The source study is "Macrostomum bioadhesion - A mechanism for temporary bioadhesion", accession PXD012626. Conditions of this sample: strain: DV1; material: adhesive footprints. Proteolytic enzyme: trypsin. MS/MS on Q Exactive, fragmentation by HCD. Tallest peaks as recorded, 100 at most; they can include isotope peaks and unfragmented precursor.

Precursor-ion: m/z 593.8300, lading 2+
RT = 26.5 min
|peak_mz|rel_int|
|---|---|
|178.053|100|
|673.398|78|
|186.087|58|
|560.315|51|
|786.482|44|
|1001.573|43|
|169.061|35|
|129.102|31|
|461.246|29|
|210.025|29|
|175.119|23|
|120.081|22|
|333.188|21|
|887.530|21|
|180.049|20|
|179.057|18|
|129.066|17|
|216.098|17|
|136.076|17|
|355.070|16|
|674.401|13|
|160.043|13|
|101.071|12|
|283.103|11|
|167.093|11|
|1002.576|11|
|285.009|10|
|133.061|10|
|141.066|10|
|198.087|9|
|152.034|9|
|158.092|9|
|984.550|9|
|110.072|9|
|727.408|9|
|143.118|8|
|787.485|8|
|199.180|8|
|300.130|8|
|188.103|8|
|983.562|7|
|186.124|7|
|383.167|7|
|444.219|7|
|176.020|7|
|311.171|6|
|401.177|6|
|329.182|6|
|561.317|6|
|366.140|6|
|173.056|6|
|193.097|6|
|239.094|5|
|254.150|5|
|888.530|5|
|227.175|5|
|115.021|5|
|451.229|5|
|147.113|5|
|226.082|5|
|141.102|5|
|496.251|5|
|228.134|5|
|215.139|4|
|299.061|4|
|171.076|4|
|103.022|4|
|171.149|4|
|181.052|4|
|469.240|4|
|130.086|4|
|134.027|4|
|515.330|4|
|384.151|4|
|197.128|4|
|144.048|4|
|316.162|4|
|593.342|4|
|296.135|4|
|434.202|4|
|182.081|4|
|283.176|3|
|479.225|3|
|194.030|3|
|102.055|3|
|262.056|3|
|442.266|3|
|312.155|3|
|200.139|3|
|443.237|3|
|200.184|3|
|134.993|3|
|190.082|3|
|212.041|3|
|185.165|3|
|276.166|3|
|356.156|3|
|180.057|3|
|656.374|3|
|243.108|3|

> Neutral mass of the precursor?
1185.645 Da. Working: subtract the proton mass 1.00728 from the m/z, then multiply by 2.

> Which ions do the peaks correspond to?
y1 at 175.119 | y2 at 276.166 | y3 at 333.188 | y4 at 461.246 | y5 at 560.315 | y6 at 673.398 | y7 at 786.482 | y8 at 887.530 | y9 at 1001.573 | b2 at 186.087 | b3 at 300.130 | b4 at 401.177 | y3-17 at 316.162 | y4-18 at 443.237 | y4-17 at 444.219 | y6-17 at 656.374 | y9-18 at 983.562 | y9-17 at 984.550 | b2-17 at 169.061 | b3-17 at 283.103 | b4-18 at 383.167 | b4-17 at 384.151 | b5-18 at 496.251 | a2 at 158.092 | int(NT-28) at 188.103 | int(TL-18) at 197.128 | int(NT-18) at 198.087 | int(LL-28) at 199.180 | int(VQ-28) at 200.139 | int(TL) at 215.139 | int(NT) at 216.098 | int(LL) at 227.175 | int(VQ) at 228.134 | int(QN) at 243.108 | int(NTL-18) at 311.171 | int(NTL) at 329.182 | int(NTLL) at 442.266 | imm(Q) at 101.071 | y5 iso1 at 561.317 | y6 iso1 at 674.401 | y7 iso1 at 787.485 | y8 iso1 at 888.530 | y9 iso1 at 1002.576

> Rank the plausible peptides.
GQNTLLVQGTR
How sure: 0.99

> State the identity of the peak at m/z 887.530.
The peak at m/z 887.530 is y8: the last 8 residues (TLLVQGTR), charge 1+.

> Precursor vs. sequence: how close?
Calculated m/z 593.8306 implies an error of -1.0 ppm.

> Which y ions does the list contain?
y1, y2, y3, y4, y5, y6, y7, y8 and y9.

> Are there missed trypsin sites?
None.